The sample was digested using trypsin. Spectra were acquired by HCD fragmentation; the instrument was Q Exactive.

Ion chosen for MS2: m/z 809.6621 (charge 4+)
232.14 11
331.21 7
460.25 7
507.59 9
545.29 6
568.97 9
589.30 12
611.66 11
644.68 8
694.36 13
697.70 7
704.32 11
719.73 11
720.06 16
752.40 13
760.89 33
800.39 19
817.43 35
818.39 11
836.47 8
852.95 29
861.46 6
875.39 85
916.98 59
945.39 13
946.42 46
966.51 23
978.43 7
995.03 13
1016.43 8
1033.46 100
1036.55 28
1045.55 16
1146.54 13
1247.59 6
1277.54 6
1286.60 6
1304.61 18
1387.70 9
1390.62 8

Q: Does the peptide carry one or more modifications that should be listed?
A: None.

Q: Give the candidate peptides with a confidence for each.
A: {"KIEEHAKPISDSNAIAQVGTISAGNDEEVGR": "99%"}

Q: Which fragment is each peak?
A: 1033.46 -> y10, 875.39 -> y8, 916.98 -> b17++, 946.42 -> y9, 817.43 -> b15++, 760.89 -> b14++, 852.95 -> b16++, 1036.55 -> b20-H2O++, 966.51 -> b18++, 1304.61 -> y13, 1045.55 -> b20++, 1146.54 -> y11, 995.03 -> b19++, 589.30 -> y5, 232.14 -> y2, 704.32 -> y6, 611.66 -> b17+++, 568.97 -> b16+++, 507.59 -> b14+++, 836.47 -> b7, 644.68 -> b18+++, 1016.43 -> y10-NH3, 460.25 -> y4, 331.21 -> y3, 1286.60 -> y13-H2O, 545.29 -> b15+++, 1247.59 -> y12

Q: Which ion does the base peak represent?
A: m/z 1033.46 is identified as y10, representing the last 10 residues (SAGNDEEVGR), charge 1+.

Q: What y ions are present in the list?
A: y2, y3, y4, y5, y6, y8, y9, y10, y11, y12 and y13.

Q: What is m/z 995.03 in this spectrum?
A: The identity of the m/z 995.03 peak is b19++: the first 19 residues (KIEEHAKPISDSNAIAQVG), charge 2+.

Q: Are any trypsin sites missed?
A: 1, namely after K1.